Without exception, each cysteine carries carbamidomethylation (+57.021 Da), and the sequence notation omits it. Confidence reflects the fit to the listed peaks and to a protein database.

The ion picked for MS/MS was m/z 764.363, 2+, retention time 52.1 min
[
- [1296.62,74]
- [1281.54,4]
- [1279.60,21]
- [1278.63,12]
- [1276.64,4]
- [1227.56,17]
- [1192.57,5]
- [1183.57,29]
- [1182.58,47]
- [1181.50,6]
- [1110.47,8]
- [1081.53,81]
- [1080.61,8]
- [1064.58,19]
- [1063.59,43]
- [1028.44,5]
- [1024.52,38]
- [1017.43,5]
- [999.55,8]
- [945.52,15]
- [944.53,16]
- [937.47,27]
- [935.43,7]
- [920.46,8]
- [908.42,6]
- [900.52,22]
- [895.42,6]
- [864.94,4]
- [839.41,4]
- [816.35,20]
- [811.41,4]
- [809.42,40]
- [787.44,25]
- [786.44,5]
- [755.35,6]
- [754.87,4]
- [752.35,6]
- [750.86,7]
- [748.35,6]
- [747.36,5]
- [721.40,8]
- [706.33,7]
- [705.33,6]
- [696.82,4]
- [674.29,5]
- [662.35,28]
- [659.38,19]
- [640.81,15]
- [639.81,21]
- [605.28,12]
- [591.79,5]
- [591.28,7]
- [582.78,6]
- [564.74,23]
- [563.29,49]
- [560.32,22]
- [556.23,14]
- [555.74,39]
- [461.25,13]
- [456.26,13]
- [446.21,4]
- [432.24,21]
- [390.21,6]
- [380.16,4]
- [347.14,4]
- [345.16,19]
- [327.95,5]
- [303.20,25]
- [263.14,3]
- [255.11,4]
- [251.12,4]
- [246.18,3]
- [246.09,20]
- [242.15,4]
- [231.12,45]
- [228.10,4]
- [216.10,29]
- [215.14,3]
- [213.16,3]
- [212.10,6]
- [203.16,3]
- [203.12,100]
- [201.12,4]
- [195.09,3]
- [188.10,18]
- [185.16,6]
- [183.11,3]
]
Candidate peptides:
1. VMNTGSQFVMEGVK via the M+1 peak, 90%
Modifications: none
Formula: C65H107N17O21S2
Monoisotopic mass: 1525.7269 Da
Bond coverage: 10 of 13
From protein: Sec1 family domain-containing protein 1 (SCFD1, Q8WVM8)
Organism: Homo sapiens
Measured neutral mass: 1526.711 Da (M+1 peak)
Order not fixed by the main ion series: V1-M2, S6-Q7, V13-K14
Fragment annotation:
- 188.10: internal-NT-CO
- 203.12: a2
- 216.10: internal-NT
- 231.12: b2
- 246.09: internal-MN
- 246.18: y2
- 303.20: y3
- 345.16: b3
- 347.14: internal-MNT
- 432.24: y4
- 446.21: b4
- 563.29: y5
- 582.78: y11-H2O²⁺
- 591.79: y11²⁺
- 639.81: y12-H2O²⁺
- 662.35: y6
- 705.33: y13-H2O²⁺
- 754.87: precursor-H2O²⁺
- 755.35: precursor-NH3²⁺
- 809.42: y7
- 920.46: y8-NH3
- 1024.52: y9
- 1081.53: y10
- 1182.58: y11
- 1279.60: y12-NH3
- 1296.62: y12

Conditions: The sample originates from Homo sapiens. Sample conditions: material: cell lysate tryptic digest; method: 1D RP UHPLC-MS/MS, 90 min gradient. Protein digestion was performed with trypsin. Peptide fragmentation: HCD.